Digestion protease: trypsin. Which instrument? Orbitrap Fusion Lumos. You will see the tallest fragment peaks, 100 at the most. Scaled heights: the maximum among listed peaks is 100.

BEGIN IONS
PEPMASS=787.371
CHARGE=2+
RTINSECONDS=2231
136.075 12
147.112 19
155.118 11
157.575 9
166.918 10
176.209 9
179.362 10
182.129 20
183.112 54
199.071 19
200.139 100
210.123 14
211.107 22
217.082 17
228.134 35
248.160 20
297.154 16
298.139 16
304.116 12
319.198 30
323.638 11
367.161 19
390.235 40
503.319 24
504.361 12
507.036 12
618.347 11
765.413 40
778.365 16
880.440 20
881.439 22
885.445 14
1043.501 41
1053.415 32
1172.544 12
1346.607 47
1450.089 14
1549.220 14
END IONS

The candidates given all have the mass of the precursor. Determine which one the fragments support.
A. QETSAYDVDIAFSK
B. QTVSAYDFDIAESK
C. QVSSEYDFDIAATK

C: QVSSEYDFDIAATK.

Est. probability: 99%
Labelled peaks: 136.075 is immonium Y | 147.112 is y1 | 199.071 is internal-SE-H2O | 200.139 is a2 | 210.123 is b2-H2O | 211.107 is b2-NH3 | 217.082 is internal-SE | 228.134 is b2 | 248.160 is y2 | 297.154 is b3-H2O | 298.139 is b3-NH3 | 304.116 is internal-SSE | 319.198 is y3 | 390.235 is y4 | 503.319 is y5 | 618.347 is y6 | 765.413 is y7 | 778.365 is precursor-H2O++ | 880.440 is y8 | 881.439 is y8 isotope | 1043.501 is y9 | 1053.415 is b9-H2O | 1172.544 is y10 | 1346.607 is y12